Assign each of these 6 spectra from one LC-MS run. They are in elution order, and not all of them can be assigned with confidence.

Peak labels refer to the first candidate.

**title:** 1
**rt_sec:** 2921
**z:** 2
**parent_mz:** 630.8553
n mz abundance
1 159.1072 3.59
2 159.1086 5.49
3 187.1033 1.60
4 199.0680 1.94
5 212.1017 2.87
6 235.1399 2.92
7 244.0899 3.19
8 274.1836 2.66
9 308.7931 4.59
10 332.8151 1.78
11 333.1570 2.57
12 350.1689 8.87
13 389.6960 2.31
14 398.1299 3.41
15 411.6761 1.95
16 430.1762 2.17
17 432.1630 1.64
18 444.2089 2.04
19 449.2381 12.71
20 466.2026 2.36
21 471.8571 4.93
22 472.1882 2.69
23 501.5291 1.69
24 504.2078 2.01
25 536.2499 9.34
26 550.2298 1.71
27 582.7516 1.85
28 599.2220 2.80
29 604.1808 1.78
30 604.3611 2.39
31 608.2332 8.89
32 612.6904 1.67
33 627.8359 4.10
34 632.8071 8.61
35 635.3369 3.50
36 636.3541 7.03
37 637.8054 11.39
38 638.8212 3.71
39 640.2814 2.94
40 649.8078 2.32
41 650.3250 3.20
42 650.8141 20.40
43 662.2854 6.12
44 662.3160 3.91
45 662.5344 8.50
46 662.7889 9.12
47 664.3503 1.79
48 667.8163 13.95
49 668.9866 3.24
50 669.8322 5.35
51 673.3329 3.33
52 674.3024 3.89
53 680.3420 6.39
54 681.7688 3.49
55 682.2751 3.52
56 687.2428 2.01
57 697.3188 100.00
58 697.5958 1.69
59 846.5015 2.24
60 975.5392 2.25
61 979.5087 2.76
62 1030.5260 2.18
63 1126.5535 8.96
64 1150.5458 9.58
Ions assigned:
604.36	y5
846.50	y7 +EI
975.54	y8 +E
Assignment: SVVEEISEIKK - high, 90%
Mods: none; Elemental formula: C55H97N13O20; Order not fixed by the main ion series: S1-V3, E5-I6, S7-K11

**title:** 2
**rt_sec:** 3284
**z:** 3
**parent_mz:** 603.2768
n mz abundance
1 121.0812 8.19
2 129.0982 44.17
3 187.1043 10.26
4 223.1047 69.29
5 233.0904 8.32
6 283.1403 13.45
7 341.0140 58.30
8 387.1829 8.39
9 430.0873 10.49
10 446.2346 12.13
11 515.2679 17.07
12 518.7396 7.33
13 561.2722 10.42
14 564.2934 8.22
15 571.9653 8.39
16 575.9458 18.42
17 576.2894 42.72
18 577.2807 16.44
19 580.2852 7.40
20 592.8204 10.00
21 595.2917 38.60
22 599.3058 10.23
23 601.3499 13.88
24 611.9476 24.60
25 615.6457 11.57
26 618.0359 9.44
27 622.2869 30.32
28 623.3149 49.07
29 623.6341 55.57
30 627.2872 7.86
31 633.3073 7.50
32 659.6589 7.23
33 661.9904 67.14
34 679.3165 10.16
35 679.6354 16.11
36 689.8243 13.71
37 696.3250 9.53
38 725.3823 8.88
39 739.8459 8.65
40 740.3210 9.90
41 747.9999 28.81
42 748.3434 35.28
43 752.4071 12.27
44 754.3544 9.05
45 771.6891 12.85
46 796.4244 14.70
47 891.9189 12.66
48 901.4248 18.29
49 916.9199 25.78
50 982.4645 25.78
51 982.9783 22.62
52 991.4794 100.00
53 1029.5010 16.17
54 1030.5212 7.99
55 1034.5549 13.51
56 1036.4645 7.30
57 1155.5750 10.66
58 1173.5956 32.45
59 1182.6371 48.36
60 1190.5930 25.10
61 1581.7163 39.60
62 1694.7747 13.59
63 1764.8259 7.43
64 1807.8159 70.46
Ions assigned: no assignments
Assignment: unidentified

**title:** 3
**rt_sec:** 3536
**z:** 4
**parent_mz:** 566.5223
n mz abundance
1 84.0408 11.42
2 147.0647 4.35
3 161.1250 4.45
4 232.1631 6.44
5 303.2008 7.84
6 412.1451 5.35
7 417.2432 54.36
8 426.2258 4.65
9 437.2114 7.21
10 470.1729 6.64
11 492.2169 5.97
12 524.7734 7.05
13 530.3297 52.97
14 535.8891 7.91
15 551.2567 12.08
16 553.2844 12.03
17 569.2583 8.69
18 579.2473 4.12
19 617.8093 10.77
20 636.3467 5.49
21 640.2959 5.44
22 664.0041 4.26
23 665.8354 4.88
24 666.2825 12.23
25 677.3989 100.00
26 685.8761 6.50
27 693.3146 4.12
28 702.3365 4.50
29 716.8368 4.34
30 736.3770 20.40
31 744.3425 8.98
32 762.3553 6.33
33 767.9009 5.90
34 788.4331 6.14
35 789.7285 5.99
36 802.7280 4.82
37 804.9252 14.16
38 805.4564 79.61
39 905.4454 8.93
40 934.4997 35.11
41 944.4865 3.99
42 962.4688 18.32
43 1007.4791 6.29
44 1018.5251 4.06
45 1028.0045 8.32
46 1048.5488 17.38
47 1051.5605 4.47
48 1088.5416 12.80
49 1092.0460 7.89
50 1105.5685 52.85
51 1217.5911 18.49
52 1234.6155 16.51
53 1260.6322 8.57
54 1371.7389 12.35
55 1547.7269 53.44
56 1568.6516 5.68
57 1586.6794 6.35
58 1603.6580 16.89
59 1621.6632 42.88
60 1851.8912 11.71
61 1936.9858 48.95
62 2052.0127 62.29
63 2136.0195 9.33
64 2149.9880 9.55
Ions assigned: no assignments
Assignment: unknown

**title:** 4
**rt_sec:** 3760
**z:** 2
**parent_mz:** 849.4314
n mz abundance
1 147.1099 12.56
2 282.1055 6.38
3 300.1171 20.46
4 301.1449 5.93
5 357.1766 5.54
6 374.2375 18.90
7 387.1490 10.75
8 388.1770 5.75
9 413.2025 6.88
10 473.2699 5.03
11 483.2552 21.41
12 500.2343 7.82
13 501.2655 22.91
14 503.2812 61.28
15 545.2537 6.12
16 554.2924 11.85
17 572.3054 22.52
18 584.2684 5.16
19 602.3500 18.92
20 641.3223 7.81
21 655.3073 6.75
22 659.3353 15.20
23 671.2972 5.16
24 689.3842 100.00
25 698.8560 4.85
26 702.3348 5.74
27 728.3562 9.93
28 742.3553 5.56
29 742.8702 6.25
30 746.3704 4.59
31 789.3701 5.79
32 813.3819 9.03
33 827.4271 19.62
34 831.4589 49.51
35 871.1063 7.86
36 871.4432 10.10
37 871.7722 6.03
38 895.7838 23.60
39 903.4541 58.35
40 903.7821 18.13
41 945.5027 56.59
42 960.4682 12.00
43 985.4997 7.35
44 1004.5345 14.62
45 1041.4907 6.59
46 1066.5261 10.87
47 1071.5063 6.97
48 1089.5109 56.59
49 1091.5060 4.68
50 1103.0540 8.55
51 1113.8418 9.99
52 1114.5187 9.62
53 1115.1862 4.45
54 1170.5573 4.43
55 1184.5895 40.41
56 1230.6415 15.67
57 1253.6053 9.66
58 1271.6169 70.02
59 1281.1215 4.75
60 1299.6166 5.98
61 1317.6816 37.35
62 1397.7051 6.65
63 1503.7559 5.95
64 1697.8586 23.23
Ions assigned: no assignments
Assignment: no reliable match

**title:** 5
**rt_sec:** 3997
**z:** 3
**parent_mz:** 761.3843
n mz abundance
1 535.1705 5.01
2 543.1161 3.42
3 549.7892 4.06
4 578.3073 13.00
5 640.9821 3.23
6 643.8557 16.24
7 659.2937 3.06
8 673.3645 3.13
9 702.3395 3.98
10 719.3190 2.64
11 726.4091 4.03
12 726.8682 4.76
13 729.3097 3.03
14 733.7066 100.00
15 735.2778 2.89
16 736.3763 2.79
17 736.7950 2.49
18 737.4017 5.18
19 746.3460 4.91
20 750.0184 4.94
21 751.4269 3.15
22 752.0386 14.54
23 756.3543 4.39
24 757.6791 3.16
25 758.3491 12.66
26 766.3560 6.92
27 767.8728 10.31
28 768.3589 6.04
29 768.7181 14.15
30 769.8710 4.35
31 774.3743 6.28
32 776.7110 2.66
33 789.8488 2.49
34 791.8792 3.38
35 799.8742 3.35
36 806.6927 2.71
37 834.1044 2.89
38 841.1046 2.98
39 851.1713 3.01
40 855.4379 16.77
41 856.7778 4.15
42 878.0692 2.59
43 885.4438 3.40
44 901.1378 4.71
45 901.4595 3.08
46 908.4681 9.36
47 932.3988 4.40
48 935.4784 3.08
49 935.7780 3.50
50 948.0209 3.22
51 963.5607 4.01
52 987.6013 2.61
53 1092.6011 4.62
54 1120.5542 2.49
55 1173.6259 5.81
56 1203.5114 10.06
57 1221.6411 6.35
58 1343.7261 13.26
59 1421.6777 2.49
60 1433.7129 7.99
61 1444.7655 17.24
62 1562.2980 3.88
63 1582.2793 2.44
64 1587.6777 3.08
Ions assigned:
1120.55	y11
Assignment: GTITNIIFSQSGESSDAISNLK - low, 60% / something else - low, 40%

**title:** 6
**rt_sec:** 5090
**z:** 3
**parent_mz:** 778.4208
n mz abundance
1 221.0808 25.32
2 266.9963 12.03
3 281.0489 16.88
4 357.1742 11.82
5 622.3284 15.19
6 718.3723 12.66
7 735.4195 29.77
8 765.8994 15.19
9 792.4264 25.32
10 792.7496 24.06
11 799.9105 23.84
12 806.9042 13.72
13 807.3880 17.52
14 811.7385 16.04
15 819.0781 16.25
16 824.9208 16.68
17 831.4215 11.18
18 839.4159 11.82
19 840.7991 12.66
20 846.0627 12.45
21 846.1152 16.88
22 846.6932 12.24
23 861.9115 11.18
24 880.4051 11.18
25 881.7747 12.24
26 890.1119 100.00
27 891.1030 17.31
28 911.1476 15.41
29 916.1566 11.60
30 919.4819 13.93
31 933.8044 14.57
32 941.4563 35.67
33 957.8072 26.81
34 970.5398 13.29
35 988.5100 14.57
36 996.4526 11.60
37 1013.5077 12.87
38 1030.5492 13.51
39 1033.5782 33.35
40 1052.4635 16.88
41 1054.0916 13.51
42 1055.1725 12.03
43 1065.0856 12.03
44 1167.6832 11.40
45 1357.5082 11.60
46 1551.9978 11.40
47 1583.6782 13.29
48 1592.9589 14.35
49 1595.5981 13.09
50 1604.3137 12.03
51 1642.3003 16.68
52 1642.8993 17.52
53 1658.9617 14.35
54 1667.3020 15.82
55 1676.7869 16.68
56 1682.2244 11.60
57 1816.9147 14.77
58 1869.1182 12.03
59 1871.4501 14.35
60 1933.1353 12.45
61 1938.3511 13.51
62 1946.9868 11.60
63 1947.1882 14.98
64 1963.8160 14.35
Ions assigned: no assignments
Assignment: no peptide assigned

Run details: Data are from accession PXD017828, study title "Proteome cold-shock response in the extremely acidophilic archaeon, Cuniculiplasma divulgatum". The origin of the sample is Cuniculiplasma divulgatum. Cells bead-beaten in ammonium bicarbonate with protease inhibitors; RapiGest denaturation, DTT/iodoacetamide, overnight trypsin digestion; glycophosphorylase B standard spiked; nanoACQUITY UPLC with SYNAPT G2-Si label-free quantification. The enzyme used for digestion was trypsin.